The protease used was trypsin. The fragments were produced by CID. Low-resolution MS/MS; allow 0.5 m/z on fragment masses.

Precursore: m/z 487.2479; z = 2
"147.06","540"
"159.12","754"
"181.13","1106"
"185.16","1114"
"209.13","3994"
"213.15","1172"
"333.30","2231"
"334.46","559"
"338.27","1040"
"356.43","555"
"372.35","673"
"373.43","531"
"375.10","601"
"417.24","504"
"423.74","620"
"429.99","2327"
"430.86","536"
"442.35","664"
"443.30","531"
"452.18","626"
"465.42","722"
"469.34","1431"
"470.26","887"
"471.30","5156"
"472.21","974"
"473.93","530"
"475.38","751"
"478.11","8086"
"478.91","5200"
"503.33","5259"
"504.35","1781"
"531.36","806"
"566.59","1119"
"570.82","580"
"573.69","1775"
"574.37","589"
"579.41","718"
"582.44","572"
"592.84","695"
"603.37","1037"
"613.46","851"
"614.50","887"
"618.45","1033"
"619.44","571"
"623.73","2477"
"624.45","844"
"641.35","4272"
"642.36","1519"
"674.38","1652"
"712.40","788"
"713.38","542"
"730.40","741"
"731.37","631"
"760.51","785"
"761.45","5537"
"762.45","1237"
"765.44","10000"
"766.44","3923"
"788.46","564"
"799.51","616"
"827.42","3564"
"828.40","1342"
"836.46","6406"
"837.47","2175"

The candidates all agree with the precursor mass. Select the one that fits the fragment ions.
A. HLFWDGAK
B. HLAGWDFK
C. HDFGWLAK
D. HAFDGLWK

D

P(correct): 99%
Peak assignments:
147.06	y1
159.12	immonium W
181.13	a2
209.13	b2
333.30	y2
338.27	b3-H2O
471.30	b4
472.21	b4 isotope
478.11	precursor-H2O++
503.33	y4
504.35	y4 isotope
618.45	y5
641.35	b6
642.36	b6 isotope
765.44	y6
766.44	y6 isotope
827.42	b7
828.40	b7 isotope
836.46	y7
837.47	y7 isotope